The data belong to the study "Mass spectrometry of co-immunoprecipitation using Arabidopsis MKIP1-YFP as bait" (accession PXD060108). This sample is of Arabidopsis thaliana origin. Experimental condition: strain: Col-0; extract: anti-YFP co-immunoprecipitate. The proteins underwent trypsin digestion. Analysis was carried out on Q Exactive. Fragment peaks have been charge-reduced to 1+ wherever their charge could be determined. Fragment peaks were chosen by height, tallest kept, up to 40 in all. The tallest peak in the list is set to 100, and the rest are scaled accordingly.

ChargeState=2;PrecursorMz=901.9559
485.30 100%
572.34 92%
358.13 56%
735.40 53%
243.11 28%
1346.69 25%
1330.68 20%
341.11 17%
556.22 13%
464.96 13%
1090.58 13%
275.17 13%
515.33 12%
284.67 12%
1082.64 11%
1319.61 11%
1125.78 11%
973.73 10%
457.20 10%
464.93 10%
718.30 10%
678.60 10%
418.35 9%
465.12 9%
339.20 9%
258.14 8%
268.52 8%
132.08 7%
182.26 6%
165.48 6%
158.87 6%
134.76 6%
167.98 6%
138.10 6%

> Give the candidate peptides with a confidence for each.
NQDVQQQNIYSPLQK - confident, 99%

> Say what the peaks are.
b2 = 243.11 | y2-NH3 = 258.14 | y2 = 275.17 | PLQ internal = 339.20 | b3-NH3 = 341.11 | b3 = 358.13 | b4 = 457.20 | y4 = 485.30 | y5 = 572.34 | y6 = 735.40 | y9 = 1090.58 | y11 = 1346.69